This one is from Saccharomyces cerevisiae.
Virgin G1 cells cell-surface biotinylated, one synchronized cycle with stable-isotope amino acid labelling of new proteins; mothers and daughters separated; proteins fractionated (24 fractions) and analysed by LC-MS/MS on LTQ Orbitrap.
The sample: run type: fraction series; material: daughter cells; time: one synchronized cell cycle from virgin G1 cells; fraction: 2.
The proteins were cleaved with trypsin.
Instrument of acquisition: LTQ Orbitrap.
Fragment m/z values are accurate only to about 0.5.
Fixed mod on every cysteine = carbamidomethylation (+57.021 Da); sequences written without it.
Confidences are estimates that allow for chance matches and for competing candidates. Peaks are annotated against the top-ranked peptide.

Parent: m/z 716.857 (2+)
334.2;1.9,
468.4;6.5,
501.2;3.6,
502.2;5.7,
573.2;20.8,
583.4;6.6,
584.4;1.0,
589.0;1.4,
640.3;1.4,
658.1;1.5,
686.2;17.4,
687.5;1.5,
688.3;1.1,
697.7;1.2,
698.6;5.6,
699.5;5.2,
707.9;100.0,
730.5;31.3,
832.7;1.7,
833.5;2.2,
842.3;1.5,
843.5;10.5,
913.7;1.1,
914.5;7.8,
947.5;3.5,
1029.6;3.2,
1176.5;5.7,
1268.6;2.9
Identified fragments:
m/z 707.9: parent-H2O++
m/z 730.5: y6
m/z 573.2: b5-NH3
m/z 686.2: b6-NH3
m/z 843.5: y7
m/z 914.5: y8
m/z 583.4: y5
m/z 468.4: y4
m/z 502.2: b4-NH3
m/z 501.2: b4-H2O
m/z 947.5: b8-H2O
m/z 1029.6: y9
m/z 833.5: b7-NH3
m/z 584.4: y5 13C
Best match: QQFDAIFDSLDK(+6.02)
P(correct): 0.99
Could also be: n/a
Modified residues: a heavy SILAC label on K12; Chemical formula: C58[13C]6H95N15O22; Matched intensity: 87%; Source protein: EH domain-containing and endocytosis protein 1 (EDE1, P34216); Species: Saccharomyces cerevisiae; Precursor neutral mass: 1431.699 Da